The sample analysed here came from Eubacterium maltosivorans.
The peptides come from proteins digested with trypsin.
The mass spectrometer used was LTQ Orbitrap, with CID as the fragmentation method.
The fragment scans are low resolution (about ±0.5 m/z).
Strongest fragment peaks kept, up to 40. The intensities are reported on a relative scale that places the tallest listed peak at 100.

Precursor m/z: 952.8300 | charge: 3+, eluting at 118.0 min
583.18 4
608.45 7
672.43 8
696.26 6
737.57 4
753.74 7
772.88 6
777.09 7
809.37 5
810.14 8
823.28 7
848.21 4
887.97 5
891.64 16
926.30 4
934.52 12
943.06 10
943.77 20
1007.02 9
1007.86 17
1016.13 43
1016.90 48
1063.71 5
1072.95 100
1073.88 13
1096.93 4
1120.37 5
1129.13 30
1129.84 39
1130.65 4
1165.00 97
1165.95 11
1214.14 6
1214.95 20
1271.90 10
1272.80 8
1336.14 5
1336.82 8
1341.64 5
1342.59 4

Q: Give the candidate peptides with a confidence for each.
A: ANEDVALIEQETAEKVQSSVAAIERR, 99%

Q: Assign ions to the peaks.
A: 583.18 [b6-NH3], 608.45 [y11++], 672.43 [y12++], 696.26 [b7-NH3], 809.37 [b8-NH3], 823.28 [y15++], 1007.02 [y18-H2O++], 1016.13 [y18++], 1072.95 [y19++], 1129.13 [y20++], 1165.00 [y21++], 1214.14 [y22++], 1271.90 [y23++], 1336.14 [y24++], 1341.64 [b25++]

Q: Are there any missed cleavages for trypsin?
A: 2 left uncut: after K15 and R25.